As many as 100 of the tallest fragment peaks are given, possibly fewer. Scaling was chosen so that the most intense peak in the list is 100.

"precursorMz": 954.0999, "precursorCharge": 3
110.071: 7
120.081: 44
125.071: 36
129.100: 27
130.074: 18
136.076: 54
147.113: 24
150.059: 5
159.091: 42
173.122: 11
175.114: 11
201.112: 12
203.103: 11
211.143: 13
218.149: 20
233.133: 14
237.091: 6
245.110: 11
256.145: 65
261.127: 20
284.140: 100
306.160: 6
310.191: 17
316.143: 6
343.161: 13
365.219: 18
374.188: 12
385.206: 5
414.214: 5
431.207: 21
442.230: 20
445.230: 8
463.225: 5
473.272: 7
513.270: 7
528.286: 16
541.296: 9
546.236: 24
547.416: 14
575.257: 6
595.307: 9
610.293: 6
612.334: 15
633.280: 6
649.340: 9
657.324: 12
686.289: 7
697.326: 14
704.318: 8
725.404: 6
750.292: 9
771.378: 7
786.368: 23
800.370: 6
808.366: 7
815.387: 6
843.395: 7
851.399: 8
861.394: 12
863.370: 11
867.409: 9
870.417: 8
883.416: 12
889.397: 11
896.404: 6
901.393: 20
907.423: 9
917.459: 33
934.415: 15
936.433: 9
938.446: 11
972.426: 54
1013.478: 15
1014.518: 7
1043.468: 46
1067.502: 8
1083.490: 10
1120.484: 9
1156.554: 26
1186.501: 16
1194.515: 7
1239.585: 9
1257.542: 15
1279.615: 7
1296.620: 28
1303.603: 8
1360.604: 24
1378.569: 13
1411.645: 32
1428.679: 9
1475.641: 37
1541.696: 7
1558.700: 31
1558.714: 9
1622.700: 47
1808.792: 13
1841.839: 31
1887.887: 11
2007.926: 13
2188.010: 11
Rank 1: YPIVSIEDPFAEDDWEAWSH(ox)FYK
Conf.: 0.30
Alternatives: -
Precursor neutral mass: 2859.278 Da
Fragment ions:
| m/z | ion |
|---|---|
| 110.07 | imm H |
| 120.08 | imm F |
| 136.08 | imm Y |
| 147.11 | y(1) |
| 159.09 | imm W |
| 233.13 | a(2) |
| 261.13 | b(2) |
| 473.27 | b(4) |
| 610.29 | y(4) |
| 697.33 | y(5) |
| 883.42 | y(6) |
| 917.46 | b(8) |
| 936.43 | y(7)-H2O |
| 972.43 | y(15)^2+ |
| 1014.52 | b(9) |
| 1083.49 | y(8) |
| 1194.52 | y(19)^2+ |

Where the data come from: Peptides were generated by digestion with trypsin.